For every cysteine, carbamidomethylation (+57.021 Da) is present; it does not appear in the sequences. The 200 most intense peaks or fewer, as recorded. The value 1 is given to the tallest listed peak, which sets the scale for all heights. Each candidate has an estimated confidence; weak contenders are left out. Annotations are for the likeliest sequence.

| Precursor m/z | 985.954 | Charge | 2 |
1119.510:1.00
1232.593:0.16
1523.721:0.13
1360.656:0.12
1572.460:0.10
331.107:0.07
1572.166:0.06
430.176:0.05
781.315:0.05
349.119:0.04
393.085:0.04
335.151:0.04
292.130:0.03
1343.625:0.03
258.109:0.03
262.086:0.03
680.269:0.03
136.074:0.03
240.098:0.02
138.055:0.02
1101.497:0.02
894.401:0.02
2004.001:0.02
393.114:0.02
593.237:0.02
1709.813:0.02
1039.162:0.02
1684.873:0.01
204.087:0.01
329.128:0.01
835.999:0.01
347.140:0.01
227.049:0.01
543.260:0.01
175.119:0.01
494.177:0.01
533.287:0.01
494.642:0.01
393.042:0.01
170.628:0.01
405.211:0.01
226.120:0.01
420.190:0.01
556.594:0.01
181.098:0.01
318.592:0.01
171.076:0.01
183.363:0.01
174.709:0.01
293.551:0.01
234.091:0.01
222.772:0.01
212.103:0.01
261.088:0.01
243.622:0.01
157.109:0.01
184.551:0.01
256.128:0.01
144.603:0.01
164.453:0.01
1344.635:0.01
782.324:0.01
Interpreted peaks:
175.119	y1 +R
335.151	y2 +C
593.237	y4 +EE
680.269	y5 +S
781.315	y6 +T
894.401	y7 +L
1119.510	y9 +PQ
1232.593	y10 +I
1360.656	y11 +Q
1523.721	y12 +Y
1709.813	y14 +SV
262.086	b2 +TC
349.119	b3 +S
157.109	y1-H2O
1101.497	y9-H2O
1343.625	y11-NH3
331.107	b3-H2O
430.176	b4-H2O
234.091	a2
226.120	internal PQ
292.130	internal YQ
329.128	internal CSV-H2O
347.140	internal CSV
405.211	internal YQI
136.074	imm(Y)
782.324	y6 isotope
1344.635	y11-NH3 isotope
Match: TCSVYQIPQLTSEECR
Estimated confidence: 99%
Chemical formula: C81H131N23O30S2; Share of listed intensity explained: 78%; Bonds covered: 12 of 15; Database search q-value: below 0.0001

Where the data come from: Taxon: Schistosoma mansoni. Conditions of this sample: material: esophageal fragment; time: adult, 45 days after mouse infection. Peptides were generated by digestion with trypsin.